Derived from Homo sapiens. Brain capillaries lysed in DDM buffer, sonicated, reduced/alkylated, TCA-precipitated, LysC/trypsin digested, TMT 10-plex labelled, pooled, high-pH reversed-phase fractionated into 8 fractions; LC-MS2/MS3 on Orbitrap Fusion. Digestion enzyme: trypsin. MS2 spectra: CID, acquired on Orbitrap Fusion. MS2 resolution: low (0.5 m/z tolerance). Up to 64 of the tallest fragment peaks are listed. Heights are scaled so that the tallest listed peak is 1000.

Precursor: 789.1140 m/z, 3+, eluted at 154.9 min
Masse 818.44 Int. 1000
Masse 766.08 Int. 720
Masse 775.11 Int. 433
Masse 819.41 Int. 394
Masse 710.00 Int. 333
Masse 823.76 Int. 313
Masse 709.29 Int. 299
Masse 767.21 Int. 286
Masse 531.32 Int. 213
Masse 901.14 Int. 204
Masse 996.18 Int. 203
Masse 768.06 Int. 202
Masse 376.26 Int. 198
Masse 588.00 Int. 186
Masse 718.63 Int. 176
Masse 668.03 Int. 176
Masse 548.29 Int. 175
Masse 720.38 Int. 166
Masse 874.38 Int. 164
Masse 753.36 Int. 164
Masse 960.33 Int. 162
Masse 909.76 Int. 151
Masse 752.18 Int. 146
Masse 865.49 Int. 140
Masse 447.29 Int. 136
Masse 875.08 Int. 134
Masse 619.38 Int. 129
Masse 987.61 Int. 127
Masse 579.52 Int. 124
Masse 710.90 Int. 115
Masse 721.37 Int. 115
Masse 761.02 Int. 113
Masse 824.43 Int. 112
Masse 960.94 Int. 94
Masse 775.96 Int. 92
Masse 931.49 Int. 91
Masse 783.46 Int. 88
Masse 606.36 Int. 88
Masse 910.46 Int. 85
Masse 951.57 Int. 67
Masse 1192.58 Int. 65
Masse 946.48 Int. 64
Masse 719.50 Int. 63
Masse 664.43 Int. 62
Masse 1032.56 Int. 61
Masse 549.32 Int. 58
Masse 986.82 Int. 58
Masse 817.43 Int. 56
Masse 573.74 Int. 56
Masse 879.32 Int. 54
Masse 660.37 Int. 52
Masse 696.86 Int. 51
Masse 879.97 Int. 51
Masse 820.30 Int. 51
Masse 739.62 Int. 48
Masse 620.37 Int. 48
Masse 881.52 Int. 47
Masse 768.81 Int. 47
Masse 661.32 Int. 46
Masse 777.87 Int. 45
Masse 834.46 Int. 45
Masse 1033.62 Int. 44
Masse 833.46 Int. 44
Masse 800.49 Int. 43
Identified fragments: y1 = 376.26, y2 = 447.29, y3 = 548.29, y4 = 619.38, y5 = 720.38, y6 = 833.46, y7 = 946.48, b8++ = 579.52, b10++ = 710.00, b12++ = 823.76, b13++ = 874.38, b14++ = 909.76, b15++ = 960.33, y3-NH3 = 531.32, parent-H2O+++ = 783.46, y3 isotope = 549.32, y4 isotope = 620.37
Sequence: [TMT6plex]-RDAMELPDYVLLTATAK[TMT6plex] (confidence 99%)
Modifications: a TMT 6/10/11-plex tag on the N-terminus and a TMT 6/10/11-plex tag on K17; Elemental formula: C100[13C]8H179N23[15N]2O31S; Intensity explained: 27%; Cleavages seen: 8 of 16; Protein match: Liprin-beta-1 (PPFIBP1, Q86W92); Taxon: Homo sapiens; Residues the ladder does not order: R1-D8, Y9-V10